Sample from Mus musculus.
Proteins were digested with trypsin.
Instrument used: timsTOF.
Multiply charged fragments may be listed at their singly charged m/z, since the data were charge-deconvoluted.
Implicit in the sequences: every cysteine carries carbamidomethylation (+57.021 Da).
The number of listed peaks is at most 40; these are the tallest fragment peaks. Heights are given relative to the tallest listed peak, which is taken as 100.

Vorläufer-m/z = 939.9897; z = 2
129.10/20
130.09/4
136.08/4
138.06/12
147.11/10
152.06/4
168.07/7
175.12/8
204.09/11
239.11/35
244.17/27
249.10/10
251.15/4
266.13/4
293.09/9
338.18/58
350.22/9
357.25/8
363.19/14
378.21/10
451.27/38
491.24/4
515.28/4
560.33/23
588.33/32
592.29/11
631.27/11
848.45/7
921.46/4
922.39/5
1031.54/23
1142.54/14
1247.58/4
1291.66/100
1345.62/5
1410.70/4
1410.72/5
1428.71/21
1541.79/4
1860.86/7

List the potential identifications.
THVLHPYPTQITQSEK, very high

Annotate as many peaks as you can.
{"147.11": "y1", "363.19": "y3", "592.29": "y5", "1031.54": "y9", "1291.66": "y11", "1428.71": "y12", "1541.79": "y13", "239.11": "b2", "338.18": "b3", "451.27": "b4", "588.33": "b5", "848.45": "b7", "129.10": "y1-H2O", "130.09": "y1-NH3", "1410.70": "y12-H2O", "560.33": "a5", "251.15": "int(LH)", "350.22": "int(HVL)", "136.08": "imm. Y"}